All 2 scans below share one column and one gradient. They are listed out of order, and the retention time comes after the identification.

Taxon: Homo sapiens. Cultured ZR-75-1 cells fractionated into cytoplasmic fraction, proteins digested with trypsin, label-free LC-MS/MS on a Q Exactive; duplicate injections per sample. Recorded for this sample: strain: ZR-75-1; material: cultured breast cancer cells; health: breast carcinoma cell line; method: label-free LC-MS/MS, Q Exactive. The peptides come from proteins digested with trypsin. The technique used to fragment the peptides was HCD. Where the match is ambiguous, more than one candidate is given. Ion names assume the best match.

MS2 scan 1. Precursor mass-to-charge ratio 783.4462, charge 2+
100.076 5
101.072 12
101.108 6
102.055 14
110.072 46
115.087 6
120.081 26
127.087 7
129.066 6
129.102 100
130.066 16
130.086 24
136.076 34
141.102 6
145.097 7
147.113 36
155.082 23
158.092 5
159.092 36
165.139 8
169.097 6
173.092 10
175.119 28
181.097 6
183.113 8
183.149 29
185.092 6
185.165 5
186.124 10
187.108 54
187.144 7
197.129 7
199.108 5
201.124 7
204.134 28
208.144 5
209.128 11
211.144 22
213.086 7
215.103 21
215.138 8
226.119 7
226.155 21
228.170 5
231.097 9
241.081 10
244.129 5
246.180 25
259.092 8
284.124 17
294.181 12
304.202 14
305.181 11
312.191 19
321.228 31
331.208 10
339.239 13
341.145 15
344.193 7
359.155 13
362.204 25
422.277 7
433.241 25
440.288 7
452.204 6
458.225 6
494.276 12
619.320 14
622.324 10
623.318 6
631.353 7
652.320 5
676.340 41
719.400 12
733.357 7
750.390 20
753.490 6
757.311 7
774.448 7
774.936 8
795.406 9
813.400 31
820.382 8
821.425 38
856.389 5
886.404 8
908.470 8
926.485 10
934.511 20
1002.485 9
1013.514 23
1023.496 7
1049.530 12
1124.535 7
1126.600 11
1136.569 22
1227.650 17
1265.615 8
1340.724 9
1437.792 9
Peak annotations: 147.113 [y1], 204.134 [y2], 305.181 [y3], 362.204 [y4], 433.241 [y5], 619.320 [y6], 676.340 [y7], 813.400 [y8], 926.485 [y9], 1013.514 [y10], 1126.600 [y11], 1227.650 [y12], 1340.724 [y13], 1437.792 [y14], 719.400 [y14²⁺], 226.155 [b2], 339.239 [b3], 440.288 [b4], 753.490 [b7], 631.353 [b12²⁺], 129.102 [y1-H2O], 130.086 [y1-NH3], 186.124 [y2-H2O], 187.108 [y2-NH3], 344.193 [y4-H2O], 908.470 [y9-H2O], 208.144 [b2-H2O], 209.128 [b2-NH3], 321.228 [b3-H2O], 422.277 [b4-H2O], 101.108 [a1], 774.448 [precursor-H2O²⁺], 774.936 [precursor-NH3²⁺], 101.072 [int(AG-CO)], 129.066 [int(AG)], 183.113 [int(LS-H2O)], 183.149 [int(PL-CO)], 187.144 [int(LT-CO)], 197.129 [int(LT-H2O)], 201.124 [int(LS)], 211.144 [int(PL)], 215.138 [int(LT)], 294.181 [int(PLT-H2O)], 312.191 [int(PLT)], 452.204 [int(HGWA)], 110.072 [Imm-H], 159.092 [Imm-W]
Best match: KPLTLSLHGWAGTGK (prob. 0.99)
RT: 59.3 min

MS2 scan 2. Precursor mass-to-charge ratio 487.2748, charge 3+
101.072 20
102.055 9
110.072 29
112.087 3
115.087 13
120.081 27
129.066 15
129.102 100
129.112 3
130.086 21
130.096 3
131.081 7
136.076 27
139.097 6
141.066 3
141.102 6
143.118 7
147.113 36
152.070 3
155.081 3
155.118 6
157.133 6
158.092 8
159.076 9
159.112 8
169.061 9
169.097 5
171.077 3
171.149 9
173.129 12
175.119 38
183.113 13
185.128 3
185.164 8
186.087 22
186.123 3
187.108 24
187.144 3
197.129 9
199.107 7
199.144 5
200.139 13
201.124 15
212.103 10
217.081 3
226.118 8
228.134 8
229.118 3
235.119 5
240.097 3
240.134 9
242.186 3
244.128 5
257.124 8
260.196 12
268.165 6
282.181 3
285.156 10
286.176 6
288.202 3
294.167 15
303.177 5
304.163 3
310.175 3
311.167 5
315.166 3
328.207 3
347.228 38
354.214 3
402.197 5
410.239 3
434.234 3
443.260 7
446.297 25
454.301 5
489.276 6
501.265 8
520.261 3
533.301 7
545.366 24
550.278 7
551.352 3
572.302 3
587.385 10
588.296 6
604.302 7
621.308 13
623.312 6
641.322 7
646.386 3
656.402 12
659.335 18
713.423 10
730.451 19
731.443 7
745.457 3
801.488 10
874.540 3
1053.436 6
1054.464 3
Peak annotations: 147.113 [y1], 260.196 [y2], 347.228 [y3], 446.297 [y4], 545.366 [y5], 730.451 [y7], 801.488 [y8], 217.081 [b2], 402.197 [b4], 501.265 [b5], 588.296 [b6], 659.335 [b7], 129.102 [y1-H2O], 130.086 [y1-NH3], 242.186 [y2-H2O], 656.402 [y6-NH3], 328.207 [y6-H2O²⁺], 713.423 [y7-NH3], 641.322 [b7-H2O], 226.118 [int(GVS-H2O)], 244.128 [int(GVS)], 257.124 [int(AGQ)], 268.165 [int(VVS-H2O)], 285.156 [int(GQV)], 286.176 [int(VVS)], 315.166 [int(GVSA)], 101.072 [Imm-Q]
Best match: TDKGVSAAGQVVSLK (prob. 0.99)
RT: 28.6 min